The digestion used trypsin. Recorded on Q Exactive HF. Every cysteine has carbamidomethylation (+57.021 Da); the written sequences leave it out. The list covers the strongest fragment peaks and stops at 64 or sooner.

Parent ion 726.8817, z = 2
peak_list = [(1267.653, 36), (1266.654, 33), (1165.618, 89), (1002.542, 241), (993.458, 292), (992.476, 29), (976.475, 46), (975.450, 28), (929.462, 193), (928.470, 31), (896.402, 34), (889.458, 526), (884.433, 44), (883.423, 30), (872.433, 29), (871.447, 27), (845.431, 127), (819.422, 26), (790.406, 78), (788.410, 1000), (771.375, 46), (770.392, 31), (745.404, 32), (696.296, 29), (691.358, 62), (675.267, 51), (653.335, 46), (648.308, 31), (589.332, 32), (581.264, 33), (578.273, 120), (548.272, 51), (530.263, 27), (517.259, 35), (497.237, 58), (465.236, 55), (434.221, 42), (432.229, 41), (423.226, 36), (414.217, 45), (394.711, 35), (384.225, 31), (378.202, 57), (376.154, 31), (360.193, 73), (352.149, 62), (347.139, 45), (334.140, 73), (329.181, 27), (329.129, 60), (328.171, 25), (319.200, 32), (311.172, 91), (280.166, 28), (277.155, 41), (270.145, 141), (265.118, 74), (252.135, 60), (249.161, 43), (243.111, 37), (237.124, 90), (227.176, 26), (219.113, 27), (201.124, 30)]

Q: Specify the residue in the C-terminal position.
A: R = arginine.

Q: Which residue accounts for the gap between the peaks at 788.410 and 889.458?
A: Subtraction gives 101.048, which matches the residue mass of threonine (T) (101.048).

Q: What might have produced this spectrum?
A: VSTYLTPIGSCVR (0.99)

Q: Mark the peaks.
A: y3 +CVR (434.22), y5 +GS (578.27), y6 +I (691.36), y7 +P (788.41), y7(2+) (394.71), y8 +T (889.46), y9 +L (1002.54), y11 +TY (1266.65), y8-H2O (871.45), y8-NH3 (872.43), b3-H2O (270.15), int TY-CO (237.12), int YL-CO (249.16), int TY (265.12), int YL (277.16), int SCV-H2O (329.13), int STY-H2O (334.14), int SCV (347.14), int STY (352.15), int TYL-H2O (360.19), int TYL (378.20), int STYL (465.24), y11 13C (1267.65)